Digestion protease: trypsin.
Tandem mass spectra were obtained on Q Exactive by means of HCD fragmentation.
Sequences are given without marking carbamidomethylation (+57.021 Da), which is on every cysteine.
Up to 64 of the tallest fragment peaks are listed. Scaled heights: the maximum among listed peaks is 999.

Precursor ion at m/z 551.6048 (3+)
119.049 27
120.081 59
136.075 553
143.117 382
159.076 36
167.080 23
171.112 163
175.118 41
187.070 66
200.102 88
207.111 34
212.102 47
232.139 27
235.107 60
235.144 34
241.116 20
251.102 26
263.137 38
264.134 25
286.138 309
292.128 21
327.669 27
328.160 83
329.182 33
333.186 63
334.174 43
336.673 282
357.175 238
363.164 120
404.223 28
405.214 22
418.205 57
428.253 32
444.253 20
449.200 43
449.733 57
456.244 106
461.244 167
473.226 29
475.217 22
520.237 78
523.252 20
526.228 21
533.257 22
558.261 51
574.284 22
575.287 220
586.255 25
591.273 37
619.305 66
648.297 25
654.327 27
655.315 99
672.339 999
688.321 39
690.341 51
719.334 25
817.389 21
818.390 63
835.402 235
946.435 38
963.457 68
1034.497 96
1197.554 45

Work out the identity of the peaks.
* 175.118 = y_1
* 232.139 = y_2
* 333.186 = y_3
* 404.223 = y_4
* 461.244 = y_5
* 575.287 = y_6
* 672.339 = y_7
* 336.673 = y_7 2+
* 835.402 = y_8
* 418.205 = y_8 2+
* 963.457 = y_9
* 1034.497 = y_10
* 1197.554 = y_11
* 171.112 = b_2
* 286.138 = b_3
* 357.175 = b_4
* 456.244 = b_5
* 619.305 = b_6
* 690.341 = b_7
* 558.261 = y_6-NH3
* 654.327 = y_7-H2O
* 655.315 = y_7-NH3
* 327.669 = y_7-H2O 2+
* 328.160 = y_7-NH3 2+
* 817.389 = y_8-H2O
* 946.435 = y_9-NH3
* 473.226 = y_9-H2O 2+
* 143.117 = a_2
* 329.182 = a_4
* 159.076 = int(TG)
* 187.070 = int(DA)
* 200.102 = int(AQ)
* 207.111 = int(YA-CO)
* 212.102 = int(PN)
* 235.107 = int(YA)
* 235.144 = int(VY-CO)
* 263.137 = int(VY)
* 264.134 = int(QY-CO)
* 292.128 = int(QY)
* 334.174 = int(AVY)
* 363.164 = int(YAQ)
* 405.214 = int(AVYA)
* 449.200 = int(DAVY)
* 526.228 = int(YAQY)
* 136.075 = immonium Y

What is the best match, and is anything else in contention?
- AVDAVYAQYPNGATGR	high, 99%